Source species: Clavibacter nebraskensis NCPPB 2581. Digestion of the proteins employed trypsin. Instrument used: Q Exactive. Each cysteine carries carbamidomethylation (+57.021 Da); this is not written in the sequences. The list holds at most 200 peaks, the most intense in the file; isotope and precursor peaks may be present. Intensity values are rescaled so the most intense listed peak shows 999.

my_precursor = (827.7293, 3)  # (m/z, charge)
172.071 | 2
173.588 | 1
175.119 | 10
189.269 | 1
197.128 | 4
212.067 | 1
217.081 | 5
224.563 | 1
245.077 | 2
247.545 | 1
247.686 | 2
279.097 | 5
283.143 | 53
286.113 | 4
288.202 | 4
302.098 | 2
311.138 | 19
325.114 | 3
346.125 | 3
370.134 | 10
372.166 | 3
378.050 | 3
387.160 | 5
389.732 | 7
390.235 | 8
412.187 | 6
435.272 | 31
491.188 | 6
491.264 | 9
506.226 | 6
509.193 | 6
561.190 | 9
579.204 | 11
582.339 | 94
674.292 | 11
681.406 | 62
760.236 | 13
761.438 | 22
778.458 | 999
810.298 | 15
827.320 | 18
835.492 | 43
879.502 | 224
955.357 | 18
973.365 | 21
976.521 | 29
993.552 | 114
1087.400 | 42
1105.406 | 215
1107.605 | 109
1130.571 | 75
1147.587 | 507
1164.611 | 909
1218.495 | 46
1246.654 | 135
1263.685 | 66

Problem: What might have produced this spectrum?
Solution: FYTDEGNYDLVGNNTPVFFIR
Conf.: 99%

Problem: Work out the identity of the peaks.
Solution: 778.46: y6, 1164.61: y10, 1147.59: y10-NH3, 879.50: y7, 1105.41: b9, 1246.65: y11-NH3, 993.55: y8, 1107.61: y9, 582.34: y4, 1263.69: y11, 681.41: y5, 283.14: a2, 1218.50: b10, 1087.40: b9-H2O, 435.27: y3, 976.52: y8-NH3, 761.44: y6-NH3, 973.37: b8-NH3, 311.14: b2, 810.30: b7-NH3, 175.12: y1, 491.26: int PVFF, 389.73: y6^2, 412.19: b3, 506.23: int NYDL, 217.08: int TD, 279.10: int YD, 387.16: int GNNT, 288.20: y2, 197.13: int PV, 286.11: int GNN, 346.13: int TDE, 302.10: int DEG, 245.08: int DE, 172.07: int GN

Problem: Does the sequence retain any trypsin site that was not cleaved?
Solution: Count: 0.